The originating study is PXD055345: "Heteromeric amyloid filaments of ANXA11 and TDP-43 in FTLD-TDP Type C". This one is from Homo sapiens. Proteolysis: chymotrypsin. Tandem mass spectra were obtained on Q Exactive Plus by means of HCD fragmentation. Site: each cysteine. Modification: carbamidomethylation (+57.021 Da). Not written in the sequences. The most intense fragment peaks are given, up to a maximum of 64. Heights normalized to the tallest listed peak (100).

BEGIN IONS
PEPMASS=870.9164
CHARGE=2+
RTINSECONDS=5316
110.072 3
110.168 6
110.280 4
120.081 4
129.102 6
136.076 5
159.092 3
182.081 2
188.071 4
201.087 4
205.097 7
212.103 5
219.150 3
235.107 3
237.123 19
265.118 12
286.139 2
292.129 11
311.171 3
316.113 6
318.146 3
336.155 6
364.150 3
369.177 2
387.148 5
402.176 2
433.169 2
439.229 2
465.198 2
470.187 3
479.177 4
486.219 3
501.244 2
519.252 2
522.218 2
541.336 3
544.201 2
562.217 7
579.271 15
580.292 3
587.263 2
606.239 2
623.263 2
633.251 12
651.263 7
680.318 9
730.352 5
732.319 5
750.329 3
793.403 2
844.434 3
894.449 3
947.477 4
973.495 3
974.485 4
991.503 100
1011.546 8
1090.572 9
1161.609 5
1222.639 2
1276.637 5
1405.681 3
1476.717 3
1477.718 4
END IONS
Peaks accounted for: 579.271 (y(4)); 680.318 (y(5)); 793.403 (y(6)); 894.449 (y(7)); 991.503 (y(8)); 1090.572 (y(9)); 1161.609 (y(10)); 1276.637 (y(11)); 1405.681 (y(12)); 1476.717 (y(13)); 265.118 (b(2)); 336.155 (b(3)); 465.198 (b(4)); 651.263 (b(6)); 750.329 (b(7)); 973.495 (y(8)-H2O); 974.485 (y(8)-NH3); 730.352 (y(13)-NH3++); 318.146 (b(3)-H2O); 562.217 (b(5)-H2O); 633.251 (b(6)-H2O); 732.319 (b(7)-H2O); 237.123 (a(2)); 623.263 (a(6)); 201.087 (int. AE); 235.107 (int. YA); 286.139 (int. DAV); 316.113 (int. AED); 364.150 (int. YAE); 479.177 (int. YAED); 120.081 (imm(F)); 136.076 (imm(Y)); 1477.718 (y(13) isotope)
Assignment: TYAEDAVPTLTPCRF
Confidence: almost certain, 99%
Modified residues: only the fixed ones
Calculated mass: 1739.8189 Da
Matched intensity: 73%
Cleavages seen: 10 of 14
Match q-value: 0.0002
Protein: Cytochrome b-c1 complex subunit 1, mitochondrial (UQCRC1, P31930)
Observed mass: 1739.818 Da
Order taken from the database: T1-Y2, P12-F15